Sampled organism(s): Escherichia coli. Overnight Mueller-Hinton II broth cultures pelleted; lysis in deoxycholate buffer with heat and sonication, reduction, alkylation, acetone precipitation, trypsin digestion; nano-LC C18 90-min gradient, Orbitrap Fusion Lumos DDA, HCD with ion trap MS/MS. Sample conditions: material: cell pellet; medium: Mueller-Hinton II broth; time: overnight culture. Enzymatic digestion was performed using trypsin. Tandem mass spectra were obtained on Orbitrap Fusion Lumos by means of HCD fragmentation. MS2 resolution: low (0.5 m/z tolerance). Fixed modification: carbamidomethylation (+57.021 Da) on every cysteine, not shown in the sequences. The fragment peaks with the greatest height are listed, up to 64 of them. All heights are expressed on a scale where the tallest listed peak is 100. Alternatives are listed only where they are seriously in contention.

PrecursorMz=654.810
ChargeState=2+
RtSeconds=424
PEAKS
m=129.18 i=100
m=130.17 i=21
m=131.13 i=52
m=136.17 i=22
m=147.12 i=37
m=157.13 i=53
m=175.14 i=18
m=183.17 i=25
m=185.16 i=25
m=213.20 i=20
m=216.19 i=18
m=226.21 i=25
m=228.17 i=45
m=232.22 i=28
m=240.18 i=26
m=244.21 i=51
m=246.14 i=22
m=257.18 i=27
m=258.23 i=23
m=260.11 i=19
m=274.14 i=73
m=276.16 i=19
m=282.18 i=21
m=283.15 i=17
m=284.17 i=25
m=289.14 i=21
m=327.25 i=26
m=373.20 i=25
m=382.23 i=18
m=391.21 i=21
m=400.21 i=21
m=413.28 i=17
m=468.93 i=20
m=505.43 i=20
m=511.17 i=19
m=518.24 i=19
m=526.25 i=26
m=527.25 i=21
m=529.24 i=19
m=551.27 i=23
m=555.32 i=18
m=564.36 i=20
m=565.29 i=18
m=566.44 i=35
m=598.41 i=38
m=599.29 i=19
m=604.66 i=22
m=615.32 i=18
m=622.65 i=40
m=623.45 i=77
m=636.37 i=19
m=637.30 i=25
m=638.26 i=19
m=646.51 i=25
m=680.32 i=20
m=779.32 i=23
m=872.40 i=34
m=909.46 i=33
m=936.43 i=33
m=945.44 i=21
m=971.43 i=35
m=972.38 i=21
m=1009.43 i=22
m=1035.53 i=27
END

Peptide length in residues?
It has 10 residues.

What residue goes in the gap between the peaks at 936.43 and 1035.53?
It works out to 99.10, which fits valine (V) (residue mass 99.07).

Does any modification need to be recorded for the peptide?
Yes, report oxidation on M8.

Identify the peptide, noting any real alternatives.
LCVEQCKM[Oxidation]PK (confidence 99%)

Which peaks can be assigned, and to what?
129.18 y1-H2O+
274.14 b2+
244.21 y2+
598.41 y9++
147.12 y1+
936.43 y7+
1035.53 y8+
373.20 b3+
226.21 y2-H2O+
246.14 a2+
391.21 y3+
468.93 y7++
518.24 y8++

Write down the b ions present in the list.
b2 and b3.

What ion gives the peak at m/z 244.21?
The peak at m/z 244.21 is assigned to y2+, which represents the last 2 residues (PK), charge 1+.

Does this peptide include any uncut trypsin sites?
The chain stayed uncut after K7, which makes 1.